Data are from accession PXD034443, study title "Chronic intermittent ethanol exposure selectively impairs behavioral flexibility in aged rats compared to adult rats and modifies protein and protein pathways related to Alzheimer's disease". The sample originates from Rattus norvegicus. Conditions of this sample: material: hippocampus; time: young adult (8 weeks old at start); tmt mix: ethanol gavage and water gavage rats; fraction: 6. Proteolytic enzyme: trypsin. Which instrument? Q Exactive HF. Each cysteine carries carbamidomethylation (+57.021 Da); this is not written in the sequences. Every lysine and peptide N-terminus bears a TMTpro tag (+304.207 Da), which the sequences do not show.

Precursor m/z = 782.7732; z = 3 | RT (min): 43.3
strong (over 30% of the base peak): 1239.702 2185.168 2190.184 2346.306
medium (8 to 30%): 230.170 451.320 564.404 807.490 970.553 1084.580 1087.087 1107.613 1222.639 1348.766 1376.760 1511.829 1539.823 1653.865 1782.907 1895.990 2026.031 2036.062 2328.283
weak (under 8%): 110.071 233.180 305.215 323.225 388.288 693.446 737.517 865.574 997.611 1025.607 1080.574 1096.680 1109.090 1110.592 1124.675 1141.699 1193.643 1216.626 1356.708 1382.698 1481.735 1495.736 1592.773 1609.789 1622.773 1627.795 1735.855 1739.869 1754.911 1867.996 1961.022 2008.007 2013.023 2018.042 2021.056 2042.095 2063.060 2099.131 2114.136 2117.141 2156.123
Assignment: KQCVDHYNEIK, probability 99%
Modifications: only the fixed ones; Calculated monoisotopic mass: 2345.2983 Da; Intensity explained: 55%; Bond coverage: 10 of 10
Annotation: 451.32 = y1 | 564.40 = y2 | 693.45 = y3 | 807.49 = y4 | 970.55 = y5 | 1107.61 = y6 | 1222.64 = y7 | 1481.74 = y9 | 1609.79 = y10 | 737.52 = b1 | 865.57 = b2 | 1025.61 = b3 | 1124.68 = b4 | 1239.70 = b5 | 1376.76 = b6 | 1539.82 = b7 | 1653.87 = b8 | 1782.91 = b9 | 1895.99 = b10 | 1592.77 = y10-NH3 | 997.61 = a3 | 1096.68 = a4 | 1348.77 = a6 | 1511.83 = a7 | 1754.91 = a9 | 1868.00 = a10 | 2346.31 = precursor | 110.07 = Imm-H | 305.22 = intact tag